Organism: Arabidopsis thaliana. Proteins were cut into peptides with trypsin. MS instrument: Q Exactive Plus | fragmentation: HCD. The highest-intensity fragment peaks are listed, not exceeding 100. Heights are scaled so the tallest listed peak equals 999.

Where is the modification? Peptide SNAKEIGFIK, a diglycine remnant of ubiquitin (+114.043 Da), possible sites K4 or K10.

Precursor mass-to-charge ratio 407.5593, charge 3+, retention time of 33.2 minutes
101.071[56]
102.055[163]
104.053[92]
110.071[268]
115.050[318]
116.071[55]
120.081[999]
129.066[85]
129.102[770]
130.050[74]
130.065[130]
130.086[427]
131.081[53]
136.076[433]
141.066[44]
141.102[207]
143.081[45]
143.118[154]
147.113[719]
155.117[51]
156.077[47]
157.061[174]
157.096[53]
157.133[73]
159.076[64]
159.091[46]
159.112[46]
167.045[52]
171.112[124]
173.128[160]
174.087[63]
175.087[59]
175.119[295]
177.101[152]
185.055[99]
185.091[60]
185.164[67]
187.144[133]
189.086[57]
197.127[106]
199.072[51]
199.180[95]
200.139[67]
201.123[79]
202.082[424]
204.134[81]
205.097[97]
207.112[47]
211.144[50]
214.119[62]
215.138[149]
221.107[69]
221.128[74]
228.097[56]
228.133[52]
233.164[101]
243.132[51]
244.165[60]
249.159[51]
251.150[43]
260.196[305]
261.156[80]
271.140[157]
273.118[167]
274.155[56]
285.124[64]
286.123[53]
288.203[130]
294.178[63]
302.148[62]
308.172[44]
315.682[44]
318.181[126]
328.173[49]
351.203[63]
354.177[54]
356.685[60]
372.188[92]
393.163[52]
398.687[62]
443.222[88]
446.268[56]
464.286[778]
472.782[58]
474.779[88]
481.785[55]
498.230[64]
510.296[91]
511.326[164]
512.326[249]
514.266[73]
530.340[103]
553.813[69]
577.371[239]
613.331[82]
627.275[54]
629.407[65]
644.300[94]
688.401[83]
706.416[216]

Take y1 at 147.113, y2 at 260.196 and y4 at 464.286: this evidence fits K4 and not K10. K4 is the site: SNAK[GG]EIGFIK.

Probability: 0.99
Fragment matches:
- F immonium, 120.081
- y4, 464.286
- y1-H2O, 129.102
- y1, 147.113
- y1-NH3, 130.086
- b2, 202.082
- y2, 260.196
- y5, 577.371
- y6, 706.416
- b3, 273.118
- E immonium, 102.055
- int. IGF, 318.181
- b2-NH3, 185.055
- b5, 644.300
- y8++, 510.296
- y7++, 474.779
- int. AK[GG]E, 443.222
- y6-H2O, 688.401
- y3++, 204.134
- b4-NH3, 498.230
- a2, 174.087
- b5-NH3, 627.275